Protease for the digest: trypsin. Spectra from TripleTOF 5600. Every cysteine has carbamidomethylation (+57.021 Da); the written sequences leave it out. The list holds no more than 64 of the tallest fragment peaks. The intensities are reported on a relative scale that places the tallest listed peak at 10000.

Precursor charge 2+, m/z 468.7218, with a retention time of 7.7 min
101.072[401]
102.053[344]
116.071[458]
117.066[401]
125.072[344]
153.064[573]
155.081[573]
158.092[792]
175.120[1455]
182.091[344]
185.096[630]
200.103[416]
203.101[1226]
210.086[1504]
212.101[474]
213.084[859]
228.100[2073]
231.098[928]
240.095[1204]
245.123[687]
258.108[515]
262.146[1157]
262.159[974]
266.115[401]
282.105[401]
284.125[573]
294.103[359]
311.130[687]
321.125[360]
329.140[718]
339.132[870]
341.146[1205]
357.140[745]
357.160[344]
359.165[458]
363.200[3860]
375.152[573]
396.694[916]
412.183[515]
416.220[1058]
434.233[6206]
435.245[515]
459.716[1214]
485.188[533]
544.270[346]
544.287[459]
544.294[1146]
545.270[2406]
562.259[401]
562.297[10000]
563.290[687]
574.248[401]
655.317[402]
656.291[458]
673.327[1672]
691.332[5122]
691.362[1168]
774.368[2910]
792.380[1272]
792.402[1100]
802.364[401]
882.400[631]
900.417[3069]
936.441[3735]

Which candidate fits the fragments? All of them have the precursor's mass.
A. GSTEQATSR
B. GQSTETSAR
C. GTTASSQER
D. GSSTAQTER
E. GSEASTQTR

The answer is A. Ion types: b and y; matched: 10 for A, 2 for B, 1 for C, 3 for D and 3 for E.

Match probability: 0.99
Fragment ions: 175.120 is y1+ +R, 262.146 is y2+ +S, 363.200 is y3+ +T, 434.233 is y4+ +A, 562.297 is y5+ +Q, 691.332 is y6+ +E, 792.380 is y7+ +T, 396.694 is y7++, 375.152 is b4+, 574.248 is b6+ +QA, 158.092 is y1-NH3+, 245.123 is y2-NH3+, 416.220 is y4-H2O+, 544.287 is y5-H2O+, 545.270 is y5-NH3+, 673.327 is y6-H2O+, 774.368 is y7-H2O+, 228.100 is b3-H2O+, 357.140 is b4-H2O+, 117.066 is a2+, 459.716 is parent-H2O++, 936.441 is parent+, 200.103 is internal QA, 203.101 is internal TE-CO, 231.098 is internal TE, 240.095 is internal EQ-H2O, 258.108 is internal EQ, 101.072 is imm(Q)